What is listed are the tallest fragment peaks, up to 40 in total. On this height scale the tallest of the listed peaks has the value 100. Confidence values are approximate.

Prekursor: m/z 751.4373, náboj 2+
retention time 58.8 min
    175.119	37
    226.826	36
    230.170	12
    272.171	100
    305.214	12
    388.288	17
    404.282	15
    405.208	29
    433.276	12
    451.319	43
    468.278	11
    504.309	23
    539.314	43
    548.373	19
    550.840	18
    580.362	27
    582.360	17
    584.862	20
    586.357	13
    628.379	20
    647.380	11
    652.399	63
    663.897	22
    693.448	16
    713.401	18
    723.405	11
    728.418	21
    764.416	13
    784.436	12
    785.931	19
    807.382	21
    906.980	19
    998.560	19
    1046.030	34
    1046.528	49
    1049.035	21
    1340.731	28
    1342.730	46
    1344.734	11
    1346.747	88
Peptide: [+304.2071]-GAAPQEVVSAIR
Reliability: fairly confident
Also possible: [+304.2071]-REVWRGAAPR (doubtful)
More than one peptide fits the precursor and some of the fragments.
Modifications: a TMTpro tag on the N-terminus | Formula: C59[13C]7H113N17[15N]2O20 | Bonds covered: 3 of 11 | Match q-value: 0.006 | Observed mass: 1500.860 Da | Residues whose order the peaks leave open: G1-A2, P4-I11
Annotation for the leading candidate: 175.119 is y(1), 504.309 is b(3), 998.560 is y(9), 305.214 is tag ion, 433.276 is b(2)

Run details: Digestion was done with trypsin. Spectrometer: Orbitrap Fusion Lumos.